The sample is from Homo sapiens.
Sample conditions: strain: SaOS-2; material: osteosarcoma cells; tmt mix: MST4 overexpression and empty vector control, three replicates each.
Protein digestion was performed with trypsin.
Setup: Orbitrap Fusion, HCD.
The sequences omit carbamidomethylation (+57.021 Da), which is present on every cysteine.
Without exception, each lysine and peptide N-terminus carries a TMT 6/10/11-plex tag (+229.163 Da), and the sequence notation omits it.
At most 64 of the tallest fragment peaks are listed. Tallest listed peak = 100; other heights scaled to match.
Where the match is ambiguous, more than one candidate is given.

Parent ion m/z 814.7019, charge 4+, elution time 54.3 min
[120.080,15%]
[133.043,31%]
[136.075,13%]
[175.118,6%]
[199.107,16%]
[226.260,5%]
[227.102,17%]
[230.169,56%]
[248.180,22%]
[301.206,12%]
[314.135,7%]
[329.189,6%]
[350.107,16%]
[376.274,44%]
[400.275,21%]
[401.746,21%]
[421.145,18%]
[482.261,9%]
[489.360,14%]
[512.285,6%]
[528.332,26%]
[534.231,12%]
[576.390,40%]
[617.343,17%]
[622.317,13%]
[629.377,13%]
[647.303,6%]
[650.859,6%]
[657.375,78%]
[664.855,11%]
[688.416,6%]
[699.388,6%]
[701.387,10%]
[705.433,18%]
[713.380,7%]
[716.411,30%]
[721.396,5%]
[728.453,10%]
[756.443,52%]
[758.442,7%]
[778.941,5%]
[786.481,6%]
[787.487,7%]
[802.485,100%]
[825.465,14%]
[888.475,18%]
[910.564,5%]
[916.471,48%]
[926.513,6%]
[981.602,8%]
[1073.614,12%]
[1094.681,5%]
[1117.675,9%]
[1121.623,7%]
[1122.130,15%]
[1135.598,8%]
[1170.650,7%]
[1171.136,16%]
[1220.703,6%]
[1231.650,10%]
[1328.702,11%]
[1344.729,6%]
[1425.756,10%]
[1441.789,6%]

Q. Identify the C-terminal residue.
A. K (lysine).

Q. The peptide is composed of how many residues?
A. Residue count: 24.

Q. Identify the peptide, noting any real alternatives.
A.
- AVQEVCPPPAGDKLDSFAIPESLK	0.99

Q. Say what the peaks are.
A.
- 120.080: imm. F
- 133.043: imm. C(cam)
- 199.107: PE-CO internal
- 227.102: PE internal
- 230.169: whole tag
- 301.206: b1
- 314.135: PES internal
- 376.274: y1
- 400.275: b2
- 401.746: y5 2+
- 489.360: y2
- 528.332: b3
- 576.390: y3
- 629.377: a4
- 657.375: b4
- 705.433: y4
- 728.453: a5
- 756.443: b5
- 802.485: y5
- 888.475: a6
- 916.471: b6
- 1073.614: y16 2+
- 1122.130: y17 2+
- 1135.598: b17 2+
- 1170.650: y18 2+
- 1220.703: y9